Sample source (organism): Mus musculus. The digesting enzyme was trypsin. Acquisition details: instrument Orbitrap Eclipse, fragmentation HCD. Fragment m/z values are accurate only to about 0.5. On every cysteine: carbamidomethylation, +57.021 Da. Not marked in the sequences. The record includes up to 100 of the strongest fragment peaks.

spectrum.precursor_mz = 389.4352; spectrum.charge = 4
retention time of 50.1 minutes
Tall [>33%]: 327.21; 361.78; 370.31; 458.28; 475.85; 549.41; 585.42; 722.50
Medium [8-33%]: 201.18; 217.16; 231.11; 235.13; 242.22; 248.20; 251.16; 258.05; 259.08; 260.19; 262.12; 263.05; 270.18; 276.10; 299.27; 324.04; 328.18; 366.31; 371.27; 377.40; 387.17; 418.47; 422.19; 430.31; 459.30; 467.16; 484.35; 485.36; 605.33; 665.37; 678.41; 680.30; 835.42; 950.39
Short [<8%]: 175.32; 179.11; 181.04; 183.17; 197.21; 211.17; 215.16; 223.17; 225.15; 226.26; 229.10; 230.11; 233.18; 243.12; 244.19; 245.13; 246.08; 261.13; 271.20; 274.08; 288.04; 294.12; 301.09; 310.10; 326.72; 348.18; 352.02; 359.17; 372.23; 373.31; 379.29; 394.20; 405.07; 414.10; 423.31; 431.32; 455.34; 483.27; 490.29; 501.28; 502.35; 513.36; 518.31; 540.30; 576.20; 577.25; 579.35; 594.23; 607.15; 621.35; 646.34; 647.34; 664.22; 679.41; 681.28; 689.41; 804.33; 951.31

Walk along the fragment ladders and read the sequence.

At charge 4+, a precursor m/z of 389.4352 gives a neutral mass of 1553.712 Da.

Take water plus a proton (19.018) as the start and read the y series from the C-terminus:
y2 262.12: +243.10 = possibly D + K/Q, or E + N, or G + W, or R + S (order not shown)
y3 422.19: +160.07 = C(+57.02)
y4 585.42: +163.23 = Y
y5 722.50: +137.08 = H
y6 835.42: +112.92 = L/I
y7 950.39: +114.97 = D
From the last y ion to the whole peptide (MH+): 604.33 = an unread stretch

Beginning at a proton (1.007), read the b ions from the N-terminus:
b2 270.18: +269.17 = possibly L/I + R (order not shown)
b3 327.21: +57.03 = G
b4 458.28: +131.07 = M
b5 605.33: +147.05 = F

Reading, N- to C-terminus: (269.17 Da)GMFDLHYC(243.10 Da) (unresolved stretches are given as masses). L = Leu or Ile.

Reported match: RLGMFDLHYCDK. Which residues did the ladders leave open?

RL weighs 269.185, for the gap of 269.17.
DK weighs 243.122, for the gap of 243.10.
Calculated mass 1553.712 Da; observed 1553.712 Da.

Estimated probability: 99%
Annotated peaks: {"242.22": "a2", "245.13": "y2-NH3", "262.12": "y2", "270.18": "b2", "299.27": "a3", "327.21": "b3", "361.78": "y5++", "418.47": "y6++", "422.19": "y3", "423.31": "y3 M+1", "430.31": "a4", "458.28": "b4", "459.30": "b4 M+1", "475.85": "y7++", "549.41": "y8++", "585.42": "y4", "605.33": "b5", "722.50": "y5", "835.42": "y6", "950.39": "y7", "951.31": "y7 M+1"}